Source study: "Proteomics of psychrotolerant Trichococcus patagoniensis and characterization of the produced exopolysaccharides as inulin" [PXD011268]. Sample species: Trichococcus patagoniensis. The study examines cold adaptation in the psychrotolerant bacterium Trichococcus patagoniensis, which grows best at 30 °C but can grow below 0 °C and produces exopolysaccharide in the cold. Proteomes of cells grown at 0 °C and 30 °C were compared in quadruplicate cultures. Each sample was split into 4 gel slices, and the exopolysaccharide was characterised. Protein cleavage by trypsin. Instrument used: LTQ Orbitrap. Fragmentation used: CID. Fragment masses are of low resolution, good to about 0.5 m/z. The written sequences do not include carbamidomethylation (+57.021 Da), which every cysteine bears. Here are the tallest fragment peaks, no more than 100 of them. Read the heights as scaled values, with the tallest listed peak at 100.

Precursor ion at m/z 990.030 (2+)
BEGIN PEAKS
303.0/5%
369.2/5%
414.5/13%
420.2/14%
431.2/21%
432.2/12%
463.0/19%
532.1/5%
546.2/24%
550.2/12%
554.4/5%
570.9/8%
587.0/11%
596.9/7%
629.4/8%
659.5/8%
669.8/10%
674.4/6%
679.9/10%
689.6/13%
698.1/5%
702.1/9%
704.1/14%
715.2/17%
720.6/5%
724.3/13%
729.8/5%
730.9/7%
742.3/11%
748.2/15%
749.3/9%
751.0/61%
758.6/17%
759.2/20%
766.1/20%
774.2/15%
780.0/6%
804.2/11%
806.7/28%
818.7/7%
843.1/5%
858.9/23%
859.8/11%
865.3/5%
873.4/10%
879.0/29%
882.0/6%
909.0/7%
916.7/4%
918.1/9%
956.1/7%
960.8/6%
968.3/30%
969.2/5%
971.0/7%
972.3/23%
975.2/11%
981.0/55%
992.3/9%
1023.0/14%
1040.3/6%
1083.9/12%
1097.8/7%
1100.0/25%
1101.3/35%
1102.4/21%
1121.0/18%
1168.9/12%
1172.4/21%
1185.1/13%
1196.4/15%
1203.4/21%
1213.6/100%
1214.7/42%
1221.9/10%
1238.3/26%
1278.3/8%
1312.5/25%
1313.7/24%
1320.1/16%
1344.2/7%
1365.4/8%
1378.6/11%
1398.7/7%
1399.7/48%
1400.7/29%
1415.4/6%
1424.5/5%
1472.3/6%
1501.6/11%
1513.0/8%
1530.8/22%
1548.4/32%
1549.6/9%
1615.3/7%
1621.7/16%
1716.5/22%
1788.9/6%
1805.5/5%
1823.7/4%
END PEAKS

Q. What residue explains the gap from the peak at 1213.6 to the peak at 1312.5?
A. Subtraction gives 98.9, which matches the residue mass of valine (V) (99.1).

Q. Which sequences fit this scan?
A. YVTDTSVILNDVLDAGKR, probability 0.99

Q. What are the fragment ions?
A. y2 303.0 | y4 431.2 | y5 546.2 | y6 659.5 | b7-H2O 748.2 | b7-H2O isotope 749.3 | y14(2+) 751.0 | b7 766.1 | y16(2+) 858.9 | y8 873.4 | p-H2O(2+) 981.0 | b9 992.3 | y11-NH3 1196.4 | b11-H2O 1203.4 | y11 1213.6 | y11 isotope 1214.7 | y12 1312.5 | y12 isotope 1313.7 | y13 1399.7 | y13 isotope 1400.7 | b13-H2O 1415.4 | b14 1548.4 | b14 isotope 1549.6

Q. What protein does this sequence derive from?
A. Adenylosuccinate synthetase (purA, A0A2T5IIK4), residues 199 to 216.

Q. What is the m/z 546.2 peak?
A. m/z 546.2 is identified as y5, representing the last 5 residues (DAGKR), charge 1+.

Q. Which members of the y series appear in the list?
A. y2, y4, y5, y6, y8, y11, y12, y13, y14 and y16.

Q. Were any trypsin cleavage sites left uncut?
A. The peptide has 1, after K17.